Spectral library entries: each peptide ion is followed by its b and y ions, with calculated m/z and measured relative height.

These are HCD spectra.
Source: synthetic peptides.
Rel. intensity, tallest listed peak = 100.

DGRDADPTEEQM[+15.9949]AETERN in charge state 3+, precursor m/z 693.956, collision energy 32
• 133.0608 (5.0) <y1>
• 258.1141 (6.0) <b5^2>
• 289.1619 (11.0) <y2>
• 315.6275 (2.0) <b6^2>
• 329.1568 (3.0) <b3>
• 364.1539 (5.0) <b7^2>
• 414.6778 (6.0) <b8^2>
• 418.2045 (11.0) <y3>
• 433.6873 (2.0) <y7^2>
• 444.1837 (5.0) <b4>
• 479.1991 (9.0) <b9^2>
• 497.7166 (4.0) <y8^2>
• 515.2208 (13.0) <b5>
• 519.2521 (36.0) <y4>
• 543.7203 (12.0) <b10^2>
• 607.7496 (5.0) <b11^2>
• 630.2478 (100.0) <b6>
• 648.2947 (36.0) <y5>
• 681.2673 (10.0) <b12^2>
• 716.7859 (2.0) <b13^2>
• 719.3318 (53.0) <y6>
• 725.8094 (3.0) <y12^2>
• 727.3005 (6.0) <b7>
• 828.3483 (19.0) <b8>
• 866.3672 (26.0) <y7>
• 957.3908 (29.0) <b9>
• 994.4258 (8.0) <y8>
• 1086.4335 (14.0) <b10>
• 1123.4684 (5.0) <y9>
• 1214.4919 (5.0) <b11>

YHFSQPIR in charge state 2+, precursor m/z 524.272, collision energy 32
• 175.1190 (12.0) <y1>
• 301.1295 (65.0) <b2>
• 385.2558 (7.0) <y3>
• 442.7405 (45.0) <y7^2>
• 448.1979 (11.0) <b3>
• 513.3143 (3.0) <y4>
• 600.3464 (33.0) <y5>
• 663.2885 (1.0) <b5>
• 747.4148 (100.0) <y6>
• 873.4254 (3.0) <b7>
• 884.4737 (3.0) <y7>

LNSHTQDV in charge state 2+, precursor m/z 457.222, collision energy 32
• 118.0863 (100.0) <y1>
• 228.1343 (35.0) <b2>
• 233.1132 (73.0) <y2>
• 361.1718 (8.0) <y3>
• 398.6828 (20.0) <b7^2>
• 452.2252 (32.0) <b4>
• 462.2195 (17.0) <y4>
• 553.2729 (46.0) <b5>
• 599.2784 (40.0) <y5>
• 681.3315 (27.0) <b6>
• 686.3104 (59.0) <y6>
• 796.3584 (95.0) <b7>
• 800.3533 (90.0) <y7>

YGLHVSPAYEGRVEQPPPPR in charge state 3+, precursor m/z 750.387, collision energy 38
• 175.1190 (29.0) <y1>
• 221.0921 (12.0) <b2>
• 272.1717 (3.0) <y2>
• 369.2245 (6.0) <y3>
• 466.2773 (7.0) <y4>
• 471.2350 (32.0) <b4>
• 559.2693 (5.0) <b10^2>
• 563.3300 (36.0) <y5>
• 566.8147 (30.0) <y10^2>
• 570.3035 (7.0) <b5>
• 657.3355 (12.0) <b6>
• 691.3886 (14.0) <y6>
• 796.9126 (49.0) <y14^2>
• 820.4312 (4.0) <y7>
• 825.4254 (5.0) <b8>
• 840.4286 (100.0) <y15^2>
• 843.9153 (4.0) <b15^2>
• 889.9628 (49.0) <y16^2>
• 919.4996 (6.0) <y8>
• 958.4923 (6.0) <y17^2>
• 1117.5312 (4.0) <b10>

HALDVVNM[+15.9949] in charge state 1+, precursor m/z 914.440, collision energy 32
• 166.0532 (6.0) <y1>
• 209.1033 (71.0) <b2>
• 280.0962 (18.0) <y2>
• 322.1874 (30.0) <b3>
• 379.1646 (7.0) <y3>
• 437.2143 (100.0) <b4>
• 536.2827 (100.0) <b5>
• 635.3511 (63.0) <b6>
• 706.3440 (3.0) <y6>
• 749.3940 (22.0) <b7>

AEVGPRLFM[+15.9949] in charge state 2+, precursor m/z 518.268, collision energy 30
• 166.0532 (22.0) <y1>
• 201.0870 (100.0) <b2>
• 300.1554 (8.5) <b3>
• 313.1216 (11.9) <y2>
• 340.1834 (11.9) <y5^2>
• 357.1768 (5.1) <b4>
• 368.6942 (8.5) <y6^2>
• 418.2284 (23.7) <y7^2>
• 610.3307 (3.4) <b6>
• 679.3596 (35.6) <y5>
• 723.4148 (5.1) <b7>
• 736.3810 (96.6) <y6>
• 835.4495 (59.3) <y7>
• 870.4832 (10.2) <b8>
• 964.4921 (1.7) <y8>

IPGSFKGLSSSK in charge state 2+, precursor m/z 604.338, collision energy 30
• 147.1128 (3.0) <y1>
• 211.1441 (3.0) <b2>
• 234.1448 (2.0) <y2>
• 355.1976 (1.0) <b4>
• 408.2089 (2.0) <y4>
• 470.7585 (2.0) <y9^2>
• 499.2693 (6.0) <y10^2>
• 547.7957 (100.0) <y11^2>
• 578.3144 (5.0) <y6>
• 687.3824 (1.0) <b7>
• 706.4094 (3.0) <y7>
• 853.4778 (2.0) <y8>
• 940.5098 (2.0) <y9>
• 997.5313 (11.0) <y10>
• 1094.5841 (6.0) <y11>

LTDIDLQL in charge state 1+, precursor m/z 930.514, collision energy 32
• 215.1390 (28.0) <b2>
• 260.1605 (18.0) <y2>
• 330.1660 (100.0) <b3>
• 443.2500 (24.0) <b4>
• 558.2770 (90.0) <b5>
• 671.3610 (20.0) <b6>
• 799.4196 (8.0) <b7>

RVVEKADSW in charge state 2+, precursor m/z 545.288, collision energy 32
• 205.0972 (96.0) <y1>
• 256.1768 (7.0) <b2>
• 292.1292 (80.0) <y2>
• 306.6950 (2.0) <b5^2>
• 342.2136 (20.0) <b6^2>
• 355.2452 (23.0) <b3>
• 399.7271 (78.0) <b7^2>
• 407.1561 (6.0) <y3>
• 443.2431 (68.0) <b8^2>
• 478.1932 (3.0) <y4>
• 484.2878 (66.0) <b4>
• 606.2882 (11.0) <y5>
• 612.3828 (51.0) <b5>
• 683.4199 (52.0) <b6>
• 735.3308 (3.0) <y6>
• 798.4468 (100.0) <b7>
• 834.3992 (5.0) <y7>
• 885.4789 (33.0) <b8>
• 933.4677 (3.0) <y8>

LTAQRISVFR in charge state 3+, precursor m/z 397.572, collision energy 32
• 175.1190 (21.0) <y1>
• 215.1390 (5.0) <b2>
• 322.1874 (4.0) <y2>
• 389.2401 (2.0) <y6^2>
• 421.2558 (3.0) <y3>
• 453.2694 (8.0) <y7^2>
• 488.7880 (78.0) <y8^2>
• 508.2878 (14.0) <y4>
• 539.3118 (100.0) <y9^2>
• 570.3358 (1.0) <b5>
• 621.3719 (11.0) <y5>

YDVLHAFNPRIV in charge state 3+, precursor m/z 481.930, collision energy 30
• 118.0863 (7.0) <y1>
• 231.1703 (3.0) <y2>
• 242.6657 (6.0) <y4^2>
• 279.0975 (26.0) <b2>
• 314.6581 (14.0) <b5^2>
• 350.1767 (4.0) <b6^2>
• 378.1660 (4.0) <b3>
• 387.2714 (3.0) <y3>
• 477.2694 (100.0) <y8^2>
• 484.3242 (48.0) <y4>
• 533.8115 (28.0) <y9^2>
• 583.3456 (44.0) <y10^2>
• 598.3671 (26.0) <y5>
• 628.3090 (4.0) <b5>
• 640.8591 (97.0) <y11^2>
• 699.3461 (6.0) <b6>
• 745.4355 (50.0) <y6>
• 816.4727 (70.0) <y7>
• 953.5316 (23.0) <y8>
• 1066.6156 (4.0) <y9>

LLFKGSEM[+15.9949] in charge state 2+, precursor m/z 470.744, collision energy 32
• 166.0532 (28.0) <y1>
• 227.1754 (22.0) <b2>
• 295.0958 (4.0) <y2>
• 382.1279 (5.0) <y3>
• 439.1493 (12.0) <y4>
• 567.2443 (22.0) <y5>
• 714.3127 (100.0) <y6>
• 775.4349 (3.0) <b7>
• 827.3968 (24.0) <y7>

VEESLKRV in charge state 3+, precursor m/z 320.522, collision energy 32
• 118.0863 (4.0) <y1>
• 229.1183 (4.0) <b2>
• 258.1868 (8.0) <y4^2>
• 274.1874 (37.0) <y2>
• 301.7029 (25.0) <y5^2>
• 402.2823 (76.0) <y3>
• 421.7402 (51.0) <b7^2>
• 430.7455 (5.0) <y7^2>
• 515.3664 (37.0) <y4>
• 602.3984 (100.0) <y5>
• 731.4410 (17.0) <y6>

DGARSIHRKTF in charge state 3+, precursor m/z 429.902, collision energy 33
• 166.0863 (100.0) <y1>
• 173.0557 (20.0) <b2>
• 244.1166 (3.3) <b5^2>
• 267.1339 (26.7) <y2>
• 344.6981 (50.0) <y5^2>
• 395.2289 (23.3) <y3>
• 400.1939 (10.0) <b4>
• 401.2401 (6.7) <y6^2>
• 444.7561 (13.3) <y7^2>
• 447.2386 (23.3) <b8^2>
• 487.2259 (26.7) <b5>
• 511.2861 (90.0) <b9^2>
• 522.8067 (10.0) <y8^2>
• 551.3300 (43.3) <y4>
• 558.3253 (33.3) <y9^2>
• 561.8100 (30.0) <b10^2>
• 586.8360 (63.3) <y10^2>
• 600.3100 (30.0) <b6>
• 688.3889 (40.0) <y5>
• 737.3689 (6.7) <b7>